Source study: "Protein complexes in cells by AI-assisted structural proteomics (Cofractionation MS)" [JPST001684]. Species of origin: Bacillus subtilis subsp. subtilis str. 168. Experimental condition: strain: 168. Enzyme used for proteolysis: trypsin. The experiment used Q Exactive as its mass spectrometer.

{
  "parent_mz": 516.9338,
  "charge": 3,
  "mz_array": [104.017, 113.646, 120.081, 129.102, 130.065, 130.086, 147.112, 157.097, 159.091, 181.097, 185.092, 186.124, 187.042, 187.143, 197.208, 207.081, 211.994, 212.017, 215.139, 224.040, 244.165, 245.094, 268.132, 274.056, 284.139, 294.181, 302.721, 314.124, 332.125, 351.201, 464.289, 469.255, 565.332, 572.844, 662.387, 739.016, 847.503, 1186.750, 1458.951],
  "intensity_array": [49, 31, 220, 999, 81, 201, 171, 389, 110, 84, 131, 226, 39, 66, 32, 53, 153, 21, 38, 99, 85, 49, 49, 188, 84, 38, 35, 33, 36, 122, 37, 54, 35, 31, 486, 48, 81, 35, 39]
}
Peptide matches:
#1 SPM[Oxidation]SPWGKPTLGFK	near certain
Formula: C72H109N17O19S
Error: -0.7 ppm
Explained intensity: 75%
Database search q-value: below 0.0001
Source protein: Large ribosomal subunit protein uL2 (rplB, P42919)
Residues: 245-258
Observed mass: 1547.780 Da
Residues whose order the peaks leave open: S1-P2, S4-W6, G7-K8
Labelled peaks: {"147.112": "y1", "294.181": "y2", "351.201": "y3", "464.289": "y4", "565.332": "y5", "662.387": "y6", "847.503": "y8", "185.092": "b2", "332.125": "b3", "129.102": "y1-H2O", "130.086": "y1-NH3", "157.097": "a2", "186.124": "int(GK)", "187.143": "int(TL-CO)", "215.139": "int(TL)", "245.094": "int(PM[Oxidation])", "284.139": "int(PW)", "469.255": "int(PWGK)", "120.081": "imm(F)", "159.091": "imm(W)"}